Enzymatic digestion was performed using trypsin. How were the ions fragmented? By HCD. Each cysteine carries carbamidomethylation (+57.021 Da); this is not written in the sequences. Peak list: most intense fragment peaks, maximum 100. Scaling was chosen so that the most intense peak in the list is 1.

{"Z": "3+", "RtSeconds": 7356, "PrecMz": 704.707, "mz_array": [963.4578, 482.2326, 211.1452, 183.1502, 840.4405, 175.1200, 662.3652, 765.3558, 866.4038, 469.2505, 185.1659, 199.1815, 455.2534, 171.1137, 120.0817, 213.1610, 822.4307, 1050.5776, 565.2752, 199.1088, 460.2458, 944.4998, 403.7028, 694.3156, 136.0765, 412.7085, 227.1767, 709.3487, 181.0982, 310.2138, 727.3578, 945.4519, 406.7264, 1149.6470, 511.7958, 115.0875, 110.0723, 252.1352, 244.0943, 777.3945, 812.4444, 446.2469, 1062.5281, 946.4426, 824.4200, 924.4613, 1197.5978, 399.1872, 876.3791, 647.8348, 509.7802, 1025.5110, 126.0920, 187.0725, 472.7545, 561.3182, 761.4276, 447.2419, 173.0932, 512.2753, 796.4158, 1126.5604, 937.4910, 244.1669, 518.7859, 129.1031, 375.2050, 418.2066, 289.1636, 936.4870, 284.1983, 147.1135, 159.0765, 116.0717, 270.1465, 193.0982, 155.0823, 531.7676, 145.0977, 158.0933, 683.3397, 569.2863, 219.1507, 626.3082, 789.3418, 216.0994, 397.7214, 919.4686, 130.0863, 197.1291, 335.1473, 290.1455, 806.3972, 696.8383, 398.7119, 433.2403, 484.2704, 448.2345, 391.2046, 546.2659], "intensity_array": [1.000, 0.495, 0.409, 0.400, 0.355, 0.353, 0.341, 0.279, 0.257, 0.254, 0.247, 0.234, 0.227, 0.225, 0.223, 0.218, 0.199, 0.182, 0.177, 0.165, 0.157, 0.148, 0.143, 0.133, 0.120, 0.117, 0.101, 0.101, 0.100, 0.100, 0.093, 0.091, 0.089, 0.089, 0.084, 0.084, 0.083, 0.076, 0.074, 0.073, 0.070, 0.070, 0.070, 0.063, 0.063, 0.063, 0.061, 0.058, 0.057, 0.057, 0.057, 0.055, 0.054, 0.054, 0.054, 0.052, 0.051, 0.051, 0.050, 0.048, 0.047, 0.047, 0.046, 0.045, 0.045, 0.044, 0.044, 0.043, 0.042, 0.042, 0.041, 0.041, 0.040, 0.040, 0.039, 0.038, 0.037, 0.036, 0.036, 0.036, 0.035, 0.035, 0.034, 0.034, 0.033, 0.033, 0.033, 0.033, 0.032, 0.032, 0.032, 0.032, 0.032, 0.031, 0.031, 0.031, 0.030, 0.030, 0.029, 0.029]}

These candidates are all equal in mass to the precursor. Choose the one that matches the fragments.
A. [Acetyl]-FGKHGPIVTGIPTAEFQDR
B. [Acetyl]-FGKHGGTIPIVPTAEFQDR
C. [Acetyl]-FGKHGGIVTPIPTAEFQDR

(B)

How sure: very high, 98%
Marked peaks: 963.4578 y8; 482.2326 y8++; 211.1452 internal-IP; 183.1502 internal-IP-CO; 840.4405 b8; 175.1200 y1; 765.3558 y6; 866.4038 y7; 469.2505 b9++; 185.1659 internal-IV-CO; 171.1137 internal-PT-CO; 120.0817 imm F; 213.1610 internal-IV; 822.4307 b8-H2O; 1050.5776 b10; 565.2752 y4; 199.1088 internal-PT; 460.2458 b9-H2O++; 694.3156 y5; 709.3487 b7-H2O; 181.0982 internal-PT-H2O; 310.2138 internal-PIV; 727.3578 b7; 945.4519 y8-H2O; 1149.6470 b11; 110.0723 imm H; 252.1352 internal-PTA-H2O; 244.0943 internal-QD; 812.4444 a8; 1062.5281 y9; 399.1872 internal-PTAE; 173.0932 internal-TA; 937.4910 b9; 375.2050 b3; 418.2066 y3; 159.0765 internal-GT; 270.1465 internal-PTA; 155.0823 internal-TA-H2O; 531.7676 y9++; 145.0977 internal-TA-CO; 158.0933 y1-NH3; 569.2863 b5; 626.3082 b6; 216.0994 internal-GGT; 197.1291 internal-VP; 290.1455 y2